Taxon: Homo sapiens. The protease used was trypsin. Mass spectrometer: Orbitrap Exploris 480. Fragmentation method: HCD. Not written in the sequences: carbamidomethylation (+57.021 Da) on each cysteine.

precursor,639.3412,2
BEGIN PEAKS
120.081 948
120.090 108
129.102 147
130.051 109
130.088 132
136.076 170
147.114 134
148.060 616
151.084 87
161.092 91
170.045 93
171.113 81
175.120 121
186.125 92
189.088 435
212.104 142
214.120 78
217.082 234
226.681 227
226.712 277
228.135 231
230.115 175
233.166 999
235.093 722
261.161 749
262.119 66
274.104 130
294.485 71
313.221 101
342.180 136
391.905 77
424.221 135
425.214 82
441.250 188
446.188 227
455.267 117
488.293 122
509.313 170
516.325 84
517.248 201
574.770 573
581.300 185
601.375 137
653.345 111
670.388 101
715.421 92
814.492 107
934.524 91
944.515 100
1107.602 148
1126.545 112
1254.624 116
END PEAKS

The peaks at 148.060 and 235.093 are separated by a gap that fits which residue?
Between the peaks lies a gap of 87.033, matching serine (S), for which the residue mass is 87.032.

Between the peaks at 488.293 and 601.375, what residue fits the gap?
It works out to 113.082, which fits leucine or isoleucine (L/I) (residue mass 113.084).

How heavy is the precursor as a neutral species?
1276.668 Da, which is the difference m/z − 1.00728 multiplied by 2.

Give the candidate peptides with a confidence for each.
LFIGGLNVQTSE
Match confidence: 99%

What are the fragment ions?
  148.06 y1
  235.09 y2
  261.16 b2
  488.29 b5
  601.38 b6
  715.42 b7
  814.49 b8
  130.05 y1-H2O
  217.08 y2-H2O
  446.19 y4-H2O
  233.17 a2
  161.09 int. TS-CO
  171.11 int. IG
  186.13 int. NV-CO
  189.09 int. TS
  212.10 int. QT-H2O
  214.12 int. NV
  228.14 int. LN
  230.12 int. QT
  342.18 int. NVQ
  455.27 int. LNVQ
  120.08 immonium F

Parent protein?
Heterogeneous nuclear ribonucleoprotein A0 (HNRNPA0, Q13151), residues 9 to 20.

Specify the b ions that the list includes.
b2, b5, b6, b7 and b8.

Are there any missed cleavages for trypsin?
No missed cleavages.